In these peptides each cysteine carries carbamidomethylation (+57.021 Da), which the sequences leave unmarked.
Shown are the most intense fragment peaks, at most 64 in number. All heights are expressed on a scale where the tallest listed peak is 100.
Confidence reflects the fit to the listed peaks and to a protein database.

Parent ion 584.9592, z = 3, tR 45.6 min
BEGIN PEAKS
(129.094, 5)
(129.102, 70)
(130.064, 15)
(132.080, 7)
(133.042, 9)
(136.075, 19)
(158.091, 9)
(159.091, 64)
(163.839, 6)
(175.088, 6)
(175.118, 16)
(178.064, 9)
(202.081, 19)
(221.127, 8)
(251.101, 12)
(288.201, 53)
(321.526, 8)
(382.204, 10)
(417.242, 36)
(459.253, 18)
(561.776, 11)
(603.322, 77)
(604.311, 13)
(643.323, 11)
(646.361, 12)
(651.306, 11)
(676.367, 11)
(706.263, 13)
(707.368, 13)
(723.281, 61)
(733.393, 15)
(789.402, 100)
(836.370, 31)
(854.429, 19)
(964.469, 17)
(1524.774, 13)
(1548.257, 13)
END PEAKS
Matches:
1) CQYRDLKWWELR - 0.99
Mods: only the fixed ones; Mass error: -0.5 ppm; Intensity explained: 62%; Source protein: Pro-epidermal growth factor (EGF, P01133); Position in protein: 1012-1023; Organism: Homo sapiens; Measured neutral mass: 1751.856 Da; Residues whose order the peaks leave open: C1-D5
Matched peaks: y5 = 789.402; y4 = 603.322; immonium W = 159.091; b5 = 723.281; y2 = 288.201; y3 = 417.242; b6 = 836.370; immonium Y = 136.075; y6(2+) = 459.253; b7 = 964.469; y1 = 175.118; b5-17 = 706.263; y1-17 = 158.091; a1 = 133.042

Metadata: The sample analysed here came from Homo sapiens. Sample details: material: urine; method: MStern blot, Q Exactive, 75 min gradient, DDA. Proteolysis was carried out with trypsin. Fragment ions were generated by HCD.